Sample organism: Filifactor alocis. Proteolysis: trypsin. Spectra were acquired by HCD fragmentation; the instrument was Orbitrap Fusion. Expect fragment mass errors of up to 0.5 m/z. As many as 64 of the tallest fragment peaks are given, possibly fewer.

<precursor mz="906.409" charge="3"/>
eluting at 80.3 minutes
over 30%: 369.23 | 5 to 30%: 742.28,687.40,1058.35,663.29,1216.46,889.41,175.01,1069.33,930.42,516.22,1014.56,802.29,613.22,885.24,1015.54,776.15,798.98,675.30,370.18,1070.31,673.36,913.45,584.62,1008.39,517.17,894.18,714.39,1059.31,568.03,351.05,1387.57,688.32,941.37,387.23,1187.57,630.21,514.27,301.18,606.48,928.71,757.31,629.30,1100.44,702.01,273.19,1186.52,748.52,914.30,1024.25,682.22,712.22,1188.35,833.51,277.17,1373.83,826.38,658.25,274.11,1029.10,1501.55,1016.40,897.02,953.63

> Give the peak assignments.
175.01 = y1 +R; 369.23 = y3 +PP; 516.22 = y4 +F; 663.29 = y5 +F; 826.38 = y6 +Y; 941.37 = y7 +D; 1069.33 = y8 +Q; 1216.46 = y9 +M[Oxidation]; 702.01 = y10++ +W; 894.18 = y13++ +QQE; 301.18 = b2 +HY; 673.36 = b6; 802.29 = b7 +E; 930.42 = b8 +Q; 1058.35 = b9 +Q; 1186.52 = b10 +Q; 658.25 = b11++ +E; 1501.55 = b12 +W; 351.05 = y3-H2O; 742.28 = b12-H2O++; 273.19 = a2; 370.18 = y3 M+1; 1059.31 = b9 M+1; 1070.31 = y8 M+1

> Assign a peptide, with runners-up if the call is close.
HYTLGTEQQQEWM[Oxidation]QDYFFPPR - confident, 99%

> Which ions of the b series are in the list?
b2, b6, b7, b8, b9, b10, b11 and b12.